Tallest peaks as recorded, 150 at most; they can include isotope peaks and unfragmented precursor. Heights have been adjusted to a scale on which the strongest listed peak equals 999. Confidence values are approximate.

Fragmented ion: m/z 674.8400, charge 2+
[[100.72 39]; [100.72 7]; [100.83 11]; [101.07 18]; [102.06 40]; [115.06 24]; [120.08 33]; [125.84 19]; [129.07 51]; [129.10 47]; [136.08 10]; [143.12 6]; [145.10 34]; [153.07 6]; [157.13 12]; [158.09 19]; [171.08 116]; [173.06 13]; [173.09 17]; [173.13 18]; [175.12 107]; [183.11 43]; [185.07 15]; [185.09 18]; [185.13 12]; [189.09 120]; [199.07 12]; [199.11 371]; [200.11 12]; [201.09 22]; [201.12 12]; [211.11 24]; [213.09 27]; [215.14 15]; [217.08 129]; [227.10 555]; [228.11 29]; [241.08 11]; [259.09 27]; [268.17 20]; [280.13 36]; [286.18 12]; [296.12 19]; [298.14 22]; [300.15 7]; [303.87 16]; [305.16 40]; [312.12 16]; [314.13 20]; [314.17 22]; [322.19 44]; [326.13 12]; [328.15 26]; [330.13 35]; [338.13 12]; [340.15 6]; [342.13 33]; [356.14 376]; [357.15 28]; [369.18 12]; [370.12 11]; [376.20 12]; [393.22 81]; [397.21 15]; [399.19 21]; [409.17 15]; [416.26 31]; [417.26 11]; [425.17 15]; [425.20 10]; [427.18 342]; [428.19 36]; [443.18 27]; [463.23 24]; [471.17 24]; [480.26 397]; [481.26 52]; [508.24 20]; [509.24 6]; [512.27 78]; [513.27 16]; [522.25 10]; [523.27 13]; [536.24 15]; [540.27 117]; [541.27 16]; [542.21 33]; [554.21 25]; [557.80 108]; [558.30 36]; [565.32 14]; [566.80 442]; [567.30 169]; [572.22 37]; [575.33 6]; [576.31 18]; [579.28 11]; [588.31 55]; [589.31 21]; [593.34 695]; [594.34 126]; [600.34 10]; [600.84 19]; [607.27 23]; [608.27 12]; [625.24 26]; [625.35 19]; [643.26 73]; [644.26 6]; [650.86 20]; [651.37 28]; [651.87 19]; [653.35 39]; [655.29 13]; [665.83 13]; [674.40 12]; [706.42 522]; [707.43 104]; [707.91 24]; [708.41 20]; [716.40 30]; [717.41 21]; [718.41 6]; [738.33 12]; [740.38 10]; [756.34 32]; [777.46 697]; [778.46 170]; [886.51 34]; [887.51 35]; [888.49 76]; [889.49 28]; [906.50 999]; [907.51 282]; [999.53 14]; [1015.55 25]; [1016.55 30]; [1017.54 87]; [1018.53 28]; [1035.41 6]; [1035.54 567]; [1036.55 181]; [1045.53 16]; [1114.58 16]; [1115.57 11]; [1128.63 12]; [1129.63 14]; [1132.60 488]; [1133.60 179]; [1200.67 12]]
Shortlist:
* TDPEEAILSAFR (confidence 0.99)
Molecular formula: C59H93N15O21 | Intensity explained: 86% | Cleavages seen: 10 of 11 | Protein: Myosin regulatory light chain 2, atrial isoform (MYL7, Q01449) | Location: 101-112 | Species: Homo sapiens | Order taken from the database: T1-D2
Matched peaks: y1 = 175.12 | y2 = 322.19 | y3 = 393.22 | y4 = 480.26 | y5 = 593.34 | y6 = 706.42 | y7 = 777.46 | y8 = 906.50 | y9 = 1035.54 | y10 = 1132.60 | y10^2 = 566.80 | b2 = 217.08 | b3 = 314.13 | b4 = 443.18 | b5 = 572.22 | b6 = 643.26 | b7 = 756.34 | y1-17 = 158.09 | y2-17 = 305.16 | y3-17 = 376.20 | y4-17 = 463.23 | y5-18 = 575.33 | y5-17 = 576.31 | y8-18 = 888.49 | y9-18 = 1017.54 | y10-18 = 1114.58 | y10-18^2 = 557.80 | b2-18 = 199.07 | b3-18 = 296.12 | b4-18 = 425.17 | b5-18 = 554.21 | b6-18 = 625.24 | b7-18 = 738.33 | a2 = 189.09 | prec-18^2 = 665.83 | int AI-28 = 157.13 | int EA-28 = 173.09 | int LS-28 = 173.13 | int LS-18 = 183.11 | int DP-28 = 185.09 | int AI = 185.13 | int PE-28 = 199.11 | int EA = 201.09 | int LS = 201.12 | int DP = 213.09 | int PE = 227.10 | int EE-18 = 241.08 | int EE = 259.09 | int EEA-18 = 312.12 | int EAI = 314.17 | int EEA = 330.13 | int PEE-18 = 338.13 | int DPE = 342.13 | int PEE = 356.14 | int PEEA = 427.18 | int DPEE = 471.17 | int PEEAI = 540.27 | int PEEAIL = 653.35 | immonium E = 102.06 | immonium F = 120.08 | int PE-28 M+1 = 200.11 | int PE M+1 = 228.11 | int PEE M+1 = 357.15 | int PEEA M+1 = 428.19 | y4 M+1 = 481.26 | int PEEAI M+1 = 541.27 | y10-18^2 M+1 = 558.30 | y10^2 M+1 = 567.30 | y5 M+1 = 594.34 | b6 M+1 = 644.26 | y6 M+1 = 707.43 | y7 M+1 = 778.46 | y8-18 M+1 = 889.49 | y8 M+1 = 907.51 | y9-18 M+1 = 1018.53 | y9 M+1 = 1036.55 | y10 M+1 = 1133.60

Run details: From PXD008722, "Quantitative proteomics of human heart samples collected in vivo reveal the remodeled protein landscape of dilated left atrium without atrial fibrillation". Organism(s): Homo sapiens. Conditions of this sample: material: right atrium biopsy; clinical group: mitral valve regurgitation; fraction: 1. enzyme=trypsin. Measured on Q Exactive (HCD).